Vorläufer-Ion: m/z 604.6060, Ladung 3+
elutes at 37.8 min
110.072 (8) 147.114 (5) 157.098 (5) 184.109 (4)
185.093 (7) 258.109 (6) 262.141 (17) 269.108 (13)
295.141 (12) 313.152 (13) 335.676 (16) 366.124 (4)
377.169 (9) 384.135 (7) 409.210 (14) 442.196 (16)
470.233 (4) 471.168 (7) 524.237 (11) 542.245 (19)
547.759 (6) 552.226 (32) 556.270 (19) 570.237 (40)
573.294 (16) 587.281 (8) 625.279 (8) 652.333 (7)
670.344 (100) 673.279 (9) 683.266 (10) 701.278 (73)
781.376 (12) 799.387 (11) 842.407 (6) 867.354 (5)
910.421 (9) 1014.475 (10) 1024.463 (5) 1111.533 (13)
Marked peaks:
- Imm-H, 110.07
- y1, 147.11
- int(PS-CO), 157.10
- int(PS), 185.09
- int(QE), 258.11
- y2, 262.14
- b2, 269.11
- int(PSQ-H2O), 295.14
- int(PSQ), 313.15
- y6^2+, 335.68
- b3-H2O, 366.12
- y3, 377.17
- b3, 384.14
- int(PPVD), 409.21
- int(PSQE), 442.20
- b4, 471.17
- int(PPVDD), 524.24
- a5, 542.25
- y10-NH3^2+, 547.76
- b5-H2O, 552.23
- y10^2+, 556.27
- b5, 570.24
- y5, 573.29
- y6-H2O, 652.33
- y6, 670.34
- a6, 673.28
- b6-H2O, 683.27
- b6, 701.28
- y7-H2O, 781.38
- y7, 799.39
- b8-H2O, 867.35
- y8-NH3, 910.42
- y9, 1014.48
- y10, 1111.53
Candidates:
* HMDSVMPSQEPPVDDK: very strong, 99%
Calculated monoisotopic mass: 1810.7866 Da; Mass error: +5.3 ppm; Share of listed intensity explained: 94%; Cleavages seen: 12 of 15; Protein: Protein kinase C zeta type (PRKCZ, Q05513); Organism: Homo sapiens; Precursor neutral mass: 1810.796 Da; Residues whose order the peaks leave open: H1-M2, S8-Q9, P12-V13

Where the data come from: Species of origin: Homo sapiens. Proteolytic enzyme: trypsin. Fragmented using HCD.